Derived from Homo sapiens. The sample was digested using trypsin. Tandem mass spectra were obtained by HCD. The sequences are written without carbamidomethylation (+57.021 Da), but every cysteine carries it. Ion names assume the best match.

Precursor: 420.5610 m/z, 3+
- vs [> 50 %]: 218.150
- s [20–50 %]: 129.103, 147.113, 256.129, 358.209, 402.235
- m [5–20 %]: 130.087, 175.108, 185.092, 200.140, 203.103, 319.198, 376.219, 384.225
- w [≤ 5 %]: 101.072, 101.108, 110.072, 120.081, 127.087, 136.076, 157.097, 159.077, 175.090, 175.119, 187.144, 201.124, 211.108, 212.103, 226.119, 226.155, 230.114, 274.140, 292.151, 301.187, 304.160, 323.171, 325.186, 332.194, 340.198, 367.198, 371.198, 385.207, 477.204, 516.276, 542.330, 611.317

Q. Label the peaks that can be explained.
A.
y1 +K 147.113
y2 +A 218.150
y3 +N 332.194
y5 +PL 542.330
b4 477.204
y1-H2O 129.103
y1-NH3 130.087
y2-H2O 200.140
y2-NH3 201.124
a2 175.090
internal PLN 325.186
imm(Q) 101.072
imm(K) 101.108
imm(H) 110.072

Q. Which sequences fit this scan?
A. AMHHLQPLNAK
Chance of being right: 0.98

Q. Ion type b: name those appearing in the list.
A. b4.

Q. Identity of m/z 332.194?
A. Identity of m/z 332.194: y3 - the last 3 residues (NAK), charge 1+.